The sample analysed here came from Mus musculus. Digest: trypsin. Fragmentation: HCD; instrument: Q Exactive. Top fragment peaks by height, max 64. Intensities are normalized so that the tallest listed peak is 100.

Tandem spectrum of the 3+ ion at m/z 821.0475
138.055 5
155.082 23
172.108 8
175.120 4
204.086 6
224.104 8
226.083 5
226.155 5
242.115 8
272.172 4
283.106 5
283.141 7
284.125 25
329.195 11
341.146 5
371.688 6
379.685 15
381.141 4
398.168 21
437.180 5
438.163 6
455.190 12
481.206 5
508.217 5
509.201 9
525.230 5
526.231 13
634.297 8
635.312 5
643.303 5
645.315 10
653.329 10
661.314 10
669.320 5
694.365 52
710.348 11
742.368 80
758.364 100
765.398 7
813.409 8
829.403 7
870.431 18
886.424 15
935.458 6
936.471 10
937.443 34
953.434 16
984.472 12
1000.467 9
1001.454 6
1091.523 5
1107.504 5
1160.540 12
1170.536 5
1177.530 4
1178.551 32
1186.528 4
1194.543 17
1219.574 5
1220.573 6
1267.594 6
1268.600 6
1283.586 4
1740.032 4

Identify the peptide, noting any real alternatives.
GDAGPAGPKGEPGSPGENGAPGQM(+15.99)GPR
Certainty: 0.95

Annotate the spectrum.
{"y1": 175.120, "y2": 272.172, "y3": 329.195, "y6": 661.314, "y7": 758.364, "y7(2+)": 379.685, "y8": 829.403, "y9": 886.424, "y10": 1000.467, "y12": 1186.528, "y13": 1283.586, "b5": 398.168, "b7": 526.231, "b11": 937.443, "b13": 1091.523, "b14": 1178.551, "y7-CH4SO": 694.365, "y10-CH4SO": 936.471, "b3-H2O": 226.083, "b4-H2O": 283.106, "b7-H2O": 508.217, "b14-H2O": 1160.540, "PGS-H2O internal": 224.104, "PGS internal": 242.115, "PGQ internal": 283.141, "GEP internal": 284.125, "DAGP internal": 341.146, "PGENG internal": 455.190, "PGSPGE internal": 525.230}

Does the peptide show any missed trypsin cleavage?
1 in total, after K9.